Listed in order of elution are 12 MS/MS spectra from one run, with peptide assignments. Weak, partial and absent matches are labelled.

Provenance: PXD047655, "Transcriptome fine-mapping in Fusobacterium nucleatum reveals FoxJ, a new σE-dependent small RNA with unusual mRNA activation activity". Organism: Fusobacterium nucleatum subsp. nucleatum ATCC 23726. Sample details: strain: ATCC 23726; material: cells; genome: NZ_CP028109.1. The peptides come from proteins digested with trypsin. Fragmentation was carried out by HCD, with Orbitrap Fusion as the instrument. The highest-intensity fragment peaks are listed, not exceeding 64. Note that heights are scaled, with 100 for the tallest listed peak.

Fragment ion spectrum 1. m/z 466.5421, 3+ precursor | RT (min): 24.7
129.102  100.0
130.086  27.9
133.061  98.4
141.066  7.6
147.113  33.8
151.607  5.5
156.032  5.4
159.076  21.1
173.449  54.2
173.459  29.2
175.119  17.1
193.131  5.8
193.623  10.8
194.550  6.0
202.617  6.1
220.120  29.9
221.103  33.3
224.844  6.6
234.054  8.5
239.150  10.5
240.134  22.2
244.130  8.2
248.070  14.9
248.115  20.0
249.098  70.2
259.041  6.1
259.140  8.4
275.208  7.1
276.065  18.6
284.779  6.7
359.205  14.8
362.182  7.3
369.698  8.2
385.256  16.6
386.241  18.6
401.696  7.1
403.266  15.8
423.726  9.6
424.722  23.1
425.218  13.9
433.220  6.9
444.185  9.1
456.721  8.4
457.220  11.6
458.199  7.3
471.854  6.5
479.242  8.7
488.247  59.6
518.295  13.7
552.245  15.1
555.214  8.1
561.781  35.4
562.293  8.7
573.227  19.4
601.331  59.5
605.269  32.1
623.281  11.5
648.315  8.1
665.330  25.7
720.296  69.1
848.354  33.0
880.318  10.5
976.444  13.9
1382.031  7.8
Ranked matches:
* DC[Carbamidomethyl]FERGDN[Deamidated]QKK, probability 99%
Mods: carbamidomethylation on C2 and deamidation on N8
Mass error: +0.2 ppm
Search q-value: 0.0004
Ions assigned:
147.113: y1 +K
275.208: y2 +K
403.266: y3 +Q
518.295: y4 +N[Deamidated]
423.726: y7 2+ +RGD
488.247: y8 2+ +E
561.781: y9 2+ +F
276.065: b2 +DC[Carbamidomethyl]
880.318: b7
129.102: y1-H2O
130.086: y1-NH3
385.256: y3-H2O
386.241: y3-NH3
193.623: y3-NH3 2+
479.242: y8-H2O 2+
248.070: a2
433.220: internal-FER
444.185: internal-RGDN[Deamidated]
458.199: internal-ERGD

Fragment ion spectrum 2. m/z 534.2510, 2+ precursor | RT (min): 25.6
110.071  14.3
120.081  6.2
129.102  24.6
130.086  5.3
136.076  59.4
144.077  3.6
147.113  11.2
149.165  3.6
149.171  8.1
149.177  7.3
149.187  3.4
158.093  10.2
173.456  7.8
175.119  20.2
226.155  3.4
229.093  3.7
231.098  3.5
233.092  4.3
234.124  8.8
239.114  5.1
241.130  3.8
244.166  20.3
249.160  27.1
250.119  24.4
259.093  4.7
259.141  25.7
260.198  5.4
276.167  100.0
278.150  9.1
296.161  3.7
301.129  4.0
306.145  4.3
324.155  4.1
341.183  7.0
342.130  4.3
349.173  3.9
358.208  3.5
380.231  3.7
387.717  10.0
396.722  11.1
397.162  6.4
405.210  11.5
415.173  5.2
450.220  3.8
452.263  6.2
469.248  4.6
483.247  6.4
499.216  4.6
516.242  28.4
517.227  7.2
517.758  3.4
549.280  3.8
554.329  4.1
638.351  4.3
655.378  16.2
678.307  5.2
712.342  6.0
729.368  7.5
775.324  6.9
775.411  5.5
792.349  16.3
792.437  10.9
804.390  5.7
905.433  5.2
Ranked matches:
* NFNEEERK with an M+2 precursor, probability 20%
* N[Deamidated]FNEEERK with an M+1 precursor, probability 5%
The 1 Da shift has two readings: isotope or deamidation.
Ions assigned under the best match:
147.113: y1 +K
804.390: y6
129.102: y1-H2O
130.086: y1-NH3
234.124: a2
120.081: Imm-F

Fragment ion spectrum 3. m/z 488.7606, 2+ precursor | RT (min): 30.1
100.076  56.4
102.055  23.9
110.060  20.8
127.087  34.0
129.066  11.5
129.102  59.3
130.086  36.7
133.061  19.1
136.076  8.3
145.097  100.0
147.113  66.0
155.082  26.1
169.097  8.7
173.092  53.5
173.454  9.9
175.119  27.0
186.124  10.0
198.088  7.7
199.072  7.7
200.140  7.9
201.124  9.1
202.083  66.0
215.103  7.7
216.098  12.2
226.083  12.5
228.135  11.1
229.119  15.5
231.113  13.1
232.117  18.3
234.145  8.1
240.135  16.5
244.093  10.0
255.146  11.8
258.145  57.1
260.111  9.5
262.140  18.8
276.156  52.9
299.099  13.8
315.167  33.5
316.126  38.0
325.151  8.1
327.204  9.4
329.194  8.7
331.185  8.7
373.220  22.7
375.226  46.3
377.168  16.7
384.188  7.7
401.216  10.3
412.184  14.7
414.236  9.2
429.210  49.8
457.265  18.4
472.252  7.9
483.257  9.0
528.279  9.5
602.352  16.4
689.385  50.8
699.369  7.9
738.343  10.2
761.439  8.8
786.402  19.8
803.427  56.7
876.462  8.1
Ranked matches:
* ATNSNLVEK with an M+1 precursor, probability 99%
Mods: none
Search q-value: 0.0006
Ions assigned:
147.113: y1 +K
276.156: y2 +E
375.226: y3 +V
602.352: y5 +NL
689.385: y6 +S
803.427: y7 +N
173.092: b2 +AT
129.102: y1-H2O
130.086: y1-NH3
258.145: y2-H2O
786.402: y7-NH3
155.082: b2-H2O
145.097: a2
315.167: internal-SNL
316.126: internal-NSN
327.204: internal-NLV
414.236: internal-SNLV
429.210: internal-NSNL
102.055: Imm-E

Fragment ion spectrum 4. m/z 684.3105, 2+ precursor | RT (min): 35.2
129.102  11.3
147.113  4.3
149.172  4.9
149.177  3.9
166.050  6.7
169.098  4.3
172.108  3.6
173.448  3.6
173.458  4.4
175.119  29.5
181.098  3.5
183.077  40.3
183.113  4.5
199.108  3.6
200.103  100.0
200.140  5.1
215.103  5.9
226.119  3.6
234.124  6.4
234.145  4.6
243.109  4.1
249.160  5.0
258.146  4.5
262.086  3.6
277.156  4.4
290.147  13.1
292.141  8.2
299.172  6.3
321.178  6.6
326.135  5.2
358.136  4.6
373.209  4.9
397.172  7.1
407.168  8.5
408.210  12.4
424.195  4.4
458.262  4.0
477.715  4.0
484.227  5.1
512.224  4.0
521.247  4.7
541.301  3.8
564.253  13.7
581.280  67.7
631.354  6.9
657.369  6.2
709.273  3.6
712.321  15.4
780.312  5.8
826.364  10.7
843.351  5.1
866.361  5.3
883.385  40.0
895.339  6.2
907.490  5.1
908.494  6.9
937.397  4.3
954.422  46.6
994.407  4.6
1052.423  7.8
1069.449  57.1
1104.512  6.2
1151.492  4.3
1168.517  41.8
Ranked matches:
* AQVDAGNMPH[Carbamidomethyl]DR, probability 75%
Ions assigned:
175.119: y1 +R
290.147: y2 +D
484.227: y3 +H[Carbamidomethyl]
581.280: y4 +P
712.321: y5 +M
826.364: y6 +N
883.385: y7 +G
954.422: y8 +A
477.715: y8 2+
1069.449: y9 +D
1168.517: y10 +V
200.103: b2 +AQ
299.172: b3 +V
564.253: y4-NH3
866.361: y7-NH3
937.397: y8-NH3
1052.423: y9-NH3
1151.492: y10-NH3
183.077: b2-NH3
397.172: b4-NH3
172.108: a2
215.103: internal-VD
243.109: internal-AGN
292.141: internal-PH[Carbamidomethyl]
358.136: internal-DAGN
407.168: internal-PH[Carbamidomethyl]D

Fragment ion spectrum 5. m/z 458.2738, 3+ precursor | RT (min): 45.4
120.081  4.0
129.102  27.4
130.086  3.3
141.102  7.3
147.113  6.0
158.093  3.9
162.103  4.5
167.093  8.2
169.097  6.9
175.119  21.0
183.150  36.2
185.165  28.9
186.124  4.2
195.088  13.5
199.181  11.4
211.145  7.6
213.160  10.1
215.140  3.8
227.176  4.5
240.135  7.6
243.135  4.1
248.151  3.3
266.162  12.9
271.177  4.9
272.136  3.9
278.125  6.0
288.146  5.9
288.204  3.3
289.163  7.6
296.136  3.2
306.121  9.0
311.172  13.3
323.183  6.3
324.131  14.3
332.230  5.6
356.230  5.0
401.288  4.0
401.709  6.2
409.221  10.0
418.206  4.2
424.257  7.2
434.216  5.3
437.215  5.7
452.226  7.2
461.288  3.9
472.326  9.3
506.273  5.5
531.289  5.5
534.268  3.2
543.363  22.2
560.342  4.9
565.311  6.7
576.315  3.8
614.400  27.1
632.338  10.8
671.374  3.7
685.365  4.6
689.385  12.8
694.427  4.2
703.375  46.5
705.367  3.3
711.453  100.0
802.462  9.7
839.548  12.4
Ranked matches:
* PIEGHKPAAAILR, probability 99%
Mods: none
Mass error: +0.7 ppm
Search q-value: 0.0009
Ions assigned:
175.119: y1 +R
288.204: y2 +L
401.288: y3 +I
472.326: y4 +A
543.363: y5 +A
614.400: y6 +A
711.453: y7 +P
356.230: y7 2+
839.548: y8 +K
211.145: b2 +PI
534.268: b5 +EGH
158.093: y1-NH3
271.177: y2-NH3
694.427: y7-NH3
183.150: a2
506.273: a5
240.135: internal-PAA
306.121: internal-EGH-H2O
311.172: internal-PAAA
323.183: internal-GHK
324.131: internal-EGH
424.257: internal-PAAAI
437.215: internal-IEGH
452.226: internal-EGHK

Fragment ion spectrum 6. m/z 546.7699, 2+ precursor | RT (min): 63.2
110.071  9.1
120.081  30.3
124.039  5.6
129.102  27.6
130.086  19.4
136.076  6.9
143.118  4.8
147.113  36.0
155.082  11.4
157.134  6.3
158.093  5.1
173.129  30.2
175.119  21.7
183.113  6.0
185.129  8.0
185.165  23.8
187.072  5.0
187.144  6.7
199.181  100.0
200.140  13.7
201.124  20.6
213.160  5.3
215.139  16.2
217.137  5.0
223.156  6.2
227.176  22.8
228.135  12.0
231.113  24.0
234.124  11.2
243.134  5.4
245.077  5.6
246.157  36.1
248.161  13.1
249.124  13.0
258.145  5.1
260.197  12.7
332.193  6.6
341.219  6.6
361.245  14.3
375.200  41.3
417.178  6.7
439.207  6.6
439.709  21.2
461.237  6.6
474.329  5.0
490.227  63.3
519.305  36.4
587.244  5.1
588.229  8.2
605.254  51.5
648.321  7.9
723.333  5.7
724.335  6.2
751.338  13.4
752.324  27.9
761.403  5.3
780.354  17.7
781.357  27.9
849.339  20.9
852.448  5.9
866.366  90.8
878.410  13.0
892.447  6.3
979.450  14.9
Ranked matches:
* IINFN[Deamidated]DEAR, probability 99%
Mods: deamidation on N5
Mass error: +0.5 ppm
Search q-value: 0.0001
Ions assigned:
175.119: y1 +R
246.157: y2 +A
375.200: y3 +E
490.227: y4 +D
605.254: y5 +N[Deamidated]
752.324: y6 +F
866.366: y7 +N
979.450: y8 +I
227.176: b2 +II
341.219: b3 +N
158.093: y1-NH3
587.244: y5-H2O
588.229: y5-NH3
849.339: y7-NH3
199.181: a2
200.140: internal-IN-CO
228.135: internal-IN
245.077: internal-DE
120.081: Imm-F

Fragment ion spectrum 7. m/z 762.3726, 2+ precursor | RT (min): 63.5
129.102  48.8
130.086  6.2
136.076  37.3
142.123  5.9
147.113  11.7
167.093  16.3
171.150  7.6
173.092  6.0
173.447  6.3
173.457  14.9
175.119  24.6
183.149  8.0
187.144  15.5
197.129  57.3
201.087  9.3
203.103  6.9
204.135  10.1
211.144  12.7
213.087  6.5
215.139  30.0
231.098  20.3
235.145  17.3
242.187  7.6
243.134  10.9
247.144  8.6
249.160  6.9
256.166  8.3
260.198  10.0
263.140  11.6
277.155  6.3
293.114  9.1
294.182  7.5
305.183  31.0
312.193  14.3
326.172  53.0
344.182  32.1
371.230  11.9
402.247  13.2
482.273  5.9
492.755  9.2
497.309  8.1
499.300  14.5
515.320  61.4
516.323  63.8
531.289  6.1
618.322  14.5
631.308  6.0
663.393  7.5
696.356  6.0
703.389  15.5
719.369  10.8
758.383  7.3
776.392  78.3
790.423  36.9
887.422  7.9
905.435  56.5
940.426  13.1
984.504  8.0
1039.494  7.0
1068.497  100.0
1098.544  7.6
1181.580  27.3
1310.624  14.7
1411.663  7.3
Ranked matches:
* VYYNH[Carbamidomethyl]SGFPGGIR, probability 90%
Mods: carbamidomethylation on H5
Mass error: -0.7 ppm
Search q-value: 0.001
Ions assigned:
175.119: y1 +R
402.247: y4 +GGI
499.300: y5 +P
703.389: y7 +GF
790.423: y8 +S
984.504: y9 +H[Carbamidomethyl]
492.755: y9 2+
1098.544: y10 +N
631.308: y11 2+ +Y
263.140: b2 +VY
482.273: y5-NH3
235.145: a2
136.076: Imm-Y

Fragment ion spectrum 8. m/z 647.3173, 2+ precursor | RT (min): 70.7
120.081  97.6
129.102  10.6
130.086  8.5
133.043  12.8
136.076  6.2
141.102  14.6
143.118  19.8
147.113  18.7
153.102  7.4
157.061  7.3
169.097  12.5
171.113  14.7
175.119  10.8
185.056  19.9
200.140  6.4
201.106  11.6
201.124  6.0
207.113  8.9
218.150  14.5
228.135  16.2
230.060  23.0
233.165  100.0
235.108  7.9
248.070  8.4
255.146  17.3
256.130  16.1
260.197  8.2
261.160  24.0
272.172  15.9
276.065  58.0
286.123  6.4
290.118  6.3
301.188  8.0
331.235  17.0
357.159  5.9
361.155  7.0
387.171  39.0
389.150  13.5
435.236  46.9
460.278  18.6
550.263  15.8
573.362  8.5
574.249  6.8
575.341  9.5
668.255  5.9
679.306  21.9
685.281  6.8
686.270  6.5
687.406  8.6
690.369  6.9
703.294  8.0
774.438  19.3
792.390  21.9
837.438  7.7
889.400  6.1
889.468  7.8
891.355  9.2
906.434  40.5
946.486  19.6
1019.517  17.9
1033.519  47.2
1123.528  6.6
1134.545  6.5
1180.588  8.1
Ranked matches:
* VAGNN[Deamidated]FDSDIIK, probability 45%
* VAGN[Deamidated]NFDSDIIK, probability 45%
The peaks do not settle the modification site.
Ions assigned under the best match:
147.113: y1 +K
260.197: y2 +I
575.341: y5 +SDI
690.369: y6 +D
837.438: y7 +F
1123.528: y10 +GNN[Deamidated]
171.113: b2 +VA
228.135: b3 +G
129.102: y1-H2O
130.086: y1-NH3
153.102: b2-H2O
143.118: a2
200.140: a3
120.081: Imm-F

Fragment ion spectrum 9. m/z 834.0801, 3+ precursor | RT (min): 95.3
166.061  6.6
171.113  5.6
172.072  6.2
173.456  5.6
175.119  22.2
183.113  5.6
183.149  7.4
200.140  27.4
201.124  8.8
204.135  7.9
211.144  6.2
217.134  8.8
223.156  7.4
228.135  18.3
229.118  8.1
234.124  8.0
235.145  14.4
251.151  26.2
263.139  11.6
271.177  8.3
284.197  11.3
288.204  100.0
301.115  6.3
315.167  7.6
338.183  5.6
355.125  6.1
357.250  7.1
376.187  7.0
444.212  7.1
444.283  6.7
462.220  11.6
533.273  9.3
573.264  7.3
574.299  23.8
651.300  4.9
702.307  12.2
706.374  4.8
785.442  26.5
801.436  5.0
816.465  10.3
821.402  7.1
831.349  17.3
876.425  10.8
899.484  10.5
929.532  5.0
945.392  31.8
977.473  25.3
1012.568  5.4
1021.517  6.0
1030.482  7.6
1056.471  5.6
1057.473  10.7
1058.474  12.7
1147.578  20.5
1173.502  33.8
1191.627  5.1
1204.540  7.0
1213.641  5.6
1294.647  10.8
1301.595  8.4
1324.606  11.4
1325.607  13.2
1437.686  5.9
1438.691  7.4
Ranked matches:
* RAESEEENIDLNSLNPLIEEGK with an M+1 precursor, probability 99%
Mods: none
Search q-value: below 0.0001
Ions assigned:
204.135: y2 +GK
462.220: y4 +EE
785.442: y7 +PLI
899.484: y8 +N
1012.568: y9 +L
1213.641: y11 +NS
573.264: b5
702.307: b6 +E
831.349: b7 +E
945.392: b8 +N
1058.474: b9 +I
1173.502: b10 +D
315.167: y3-H2O
444.212: y4-H2O
1030.482: a9

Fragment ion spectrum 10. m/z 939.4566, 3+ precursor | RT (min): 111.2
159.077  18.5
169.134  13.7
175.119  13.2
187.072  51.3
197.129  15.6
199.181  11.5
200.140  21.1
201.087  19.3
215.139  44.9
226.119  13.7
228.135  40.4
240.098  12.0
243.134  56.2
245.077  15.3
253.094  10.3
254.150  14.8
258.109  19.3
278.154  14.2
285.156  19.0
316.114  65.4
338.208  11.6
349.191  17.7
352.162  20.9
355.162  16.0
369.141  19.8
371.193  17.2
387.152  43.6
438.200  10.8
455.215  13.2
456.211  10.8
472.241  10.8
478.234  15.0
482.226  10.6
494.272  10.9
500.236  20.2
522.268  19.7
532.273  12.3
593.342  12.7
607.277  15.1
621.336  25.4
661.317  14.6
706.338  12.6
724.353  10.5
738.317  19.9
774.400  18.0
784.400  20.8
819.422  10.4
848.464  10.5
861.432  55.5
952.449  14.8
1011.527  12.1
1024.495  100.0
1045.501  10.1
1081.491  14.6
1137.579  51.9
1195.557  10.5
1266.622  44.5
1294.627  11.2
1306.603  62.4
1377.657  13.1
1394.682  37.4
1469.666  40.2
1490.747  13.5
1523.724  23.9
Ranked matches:
* ADEALNIGLVN[Deamidated]HVYPQETLMEEAMK, probability 85%
Mods: deamidation on N11
Mass error: +2.5 ppm
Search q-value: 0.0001
Ions assigned:
278.154: y2 +MK
349.191: y3 +A
478.234: y4 +E
607.277: y5 +E
738.317: y6 +M
952.449: y8 +TL
1081.491: y9 +E
1306.603: y11 +PQ
1469.666: y12 +Y
1045.501: y18 2+
187.072: b2 +AD
316.114: b3 +E
387.152: b4 +A
500.236: b5 +L
369.141: b4-H2O
482.226: b5-H2O
159.077: a2
472.241: a5
285.156: internal-NIG
352.162: internal-VN[Deamidated]H
355.162: internal-PQE
456.211: internal-PQET

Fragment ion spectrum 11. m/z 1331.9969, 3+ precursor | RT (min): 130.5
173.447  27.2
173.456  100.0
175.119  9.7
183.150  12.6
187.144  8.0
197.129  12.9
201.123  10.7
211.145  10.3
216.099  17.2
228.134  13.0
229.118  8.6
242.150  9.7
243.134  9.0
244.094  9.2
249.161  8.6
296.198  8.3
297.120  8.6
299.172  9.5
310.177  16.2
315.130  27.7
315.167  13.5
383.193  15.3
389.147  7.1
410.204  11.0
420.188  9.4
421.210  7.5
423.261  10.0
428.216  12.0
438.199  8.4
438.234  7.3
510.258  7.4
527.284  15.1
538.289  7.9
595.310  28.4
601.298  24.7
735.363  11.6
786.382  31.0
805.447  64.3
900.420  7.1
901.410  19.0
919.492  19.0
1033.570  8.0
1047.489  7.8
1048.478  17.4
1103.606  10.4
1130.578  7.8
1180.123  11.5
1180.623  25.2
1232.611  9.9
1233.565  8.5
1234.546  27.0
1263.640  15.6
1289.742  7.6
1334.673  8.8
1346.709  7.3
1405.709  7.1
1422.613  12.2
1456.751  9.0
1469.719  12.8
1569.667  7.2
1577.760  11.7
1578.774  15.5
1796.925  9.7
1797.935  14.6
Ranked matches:
* ENALVVGTSNKTEIYLGYSTQFGDAAC[Carbamidomethyl]ALNPIGDLYK with an M+1 precursor, probability 90%
Mods: carbamidomethylation on C27
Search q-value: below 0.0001
Ions assigned:
310.177: y2 +YK
423.261: y3 +L
538.289: y4 +D
595.310: y5 +G
805.447: y7 +PI
919.492: y8 +N
1103.606: y10 +AL
1263.640: y11 +C[Carbamidomethyl]
1334.673: y12 +A
1405.709: y13 +A
1577.760: y15 +GD
244.094: b2 +EN
315.130: b3 +A
428.216: b4 +L
527.284: b5 +V
1456.751: b14
297.120: b3-H2O
410.204: b4-H2O
510.258: b5-NH3
216.099: a2
299.172: internal-NAL
383.193: internal-PIGD
421.210: internal-LGYS
1578.774: y15 iso1

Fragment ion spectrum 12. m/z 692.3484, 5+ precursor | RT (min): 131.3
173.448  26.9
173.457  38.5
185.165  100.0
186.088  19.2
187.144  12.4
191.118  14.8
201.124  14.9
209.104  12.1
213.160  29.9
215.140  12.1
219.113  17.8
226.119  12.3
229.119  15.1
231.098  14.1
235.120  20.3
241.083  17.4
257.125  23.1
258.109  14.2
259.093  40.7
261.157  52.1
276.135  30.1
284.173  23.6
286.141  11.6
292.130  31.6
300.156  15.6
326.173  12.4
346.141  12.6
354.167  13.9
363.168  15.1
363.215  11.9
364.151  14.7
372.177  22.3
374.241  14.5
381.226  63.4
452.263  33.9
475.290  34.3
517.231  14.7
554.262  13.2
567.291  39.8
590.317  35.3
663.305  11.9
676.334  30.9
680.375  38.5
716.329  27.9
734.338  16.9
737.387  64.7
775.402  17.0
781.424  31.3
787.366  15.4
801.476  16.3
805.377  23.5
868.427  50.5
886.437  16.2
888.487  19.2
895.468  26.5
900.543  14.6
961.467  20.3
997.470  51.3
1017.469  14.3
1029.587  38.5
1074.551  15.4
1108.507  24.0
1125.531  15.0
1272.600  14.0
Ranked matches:
* VLN[Deamidated]DKFGIVEGLMTTIHAYTNDQNTLDAPHK with an M+1 precursor, probability 90%
Mods: deamidation on N3
Ions assigned:
284.173: y2 +HK
381.226: y3 +P
191.118: y3 2+
452.263: y4 +A
567.291: y5 +D
680.375: y6 +L
781.424: y7 +T
895.468: y8 +N
213.160: b2 +VL
775.402: b7
888.487: b8 +I
363.215: y3-H2O
961.467: y17-NH3 2+
185.165: a2
286.141: internal-VEG
300.156: internal-EGL